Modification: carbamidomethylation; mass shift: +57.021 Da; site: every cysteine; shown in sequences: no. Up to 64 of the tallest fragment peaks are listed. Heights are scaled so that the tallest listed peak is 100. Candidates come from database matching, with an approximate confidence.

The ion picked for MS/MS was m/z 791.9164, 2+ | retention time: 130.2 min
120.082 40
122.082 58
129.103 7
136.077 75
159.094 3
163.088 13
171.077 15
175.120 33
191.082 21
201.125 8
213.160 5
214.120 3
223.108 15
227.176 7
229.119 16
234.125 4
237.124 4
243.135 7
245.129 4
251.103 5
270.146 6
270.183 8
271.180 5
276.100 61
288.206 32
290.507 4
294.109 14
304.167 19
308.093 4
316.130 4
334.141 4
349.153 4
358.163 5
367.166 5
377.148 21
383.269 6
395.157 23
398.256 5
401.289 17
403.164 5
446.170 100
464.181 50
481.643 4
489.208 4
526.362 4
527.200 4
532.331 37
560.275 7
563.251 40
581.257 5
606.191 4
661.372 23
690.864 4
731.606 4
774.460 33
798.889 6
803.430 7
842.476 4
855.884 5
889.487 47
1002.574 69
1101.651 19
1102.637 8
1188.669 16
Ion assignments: 136.077 -> Imm-Y, 175.120 -> y1+, 201.125 -> ID-CO internal, 213.160 -> VI internal, 227.176 -> IL internal, 229.119 -> ID internal, 243.135 -> LE internal, 271.180 -> y2-NH3+, 276.100 -> b2-H2O+, 288.206 -> y2+, 294.109 -> b2+, 358.163 -> DLE internal, 367.166 -> a3+, 377.148 -> b3-H2O+, 395.157 -> b3+, 401.289 -> y3+, 464.181 -> b4-H2O+, 489.208 -> DLEM internal, 532.331 -> y4+, 563.251 -> b5-H2O+, 581.257 -> b5+, 661.372 -> y5+, 774.460 -> y6+, 889.487 -> y7+, 1002.574 -> y8+, 1101.651 -> y9+, 1188.669 -> y10+
Leading candidate: (+43.01)-SYTSVIDLEMILR [probable]
Chemical formula: C69H115N17O23S | Theoretical neutral mass: 1581.8072 Da | Matched intensity: 61% | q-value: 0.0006 | Precursor neutral mass: 1581.818 Da

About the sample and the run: Species in the dataset: Ixodes scapularis and Oryctolagus cuniculus. Sample details: extract: urea protein extract, trypsin digest. Proteins were cut into peptides with trypsin. The experiment used Q Exactive HF as its mass spectrometer.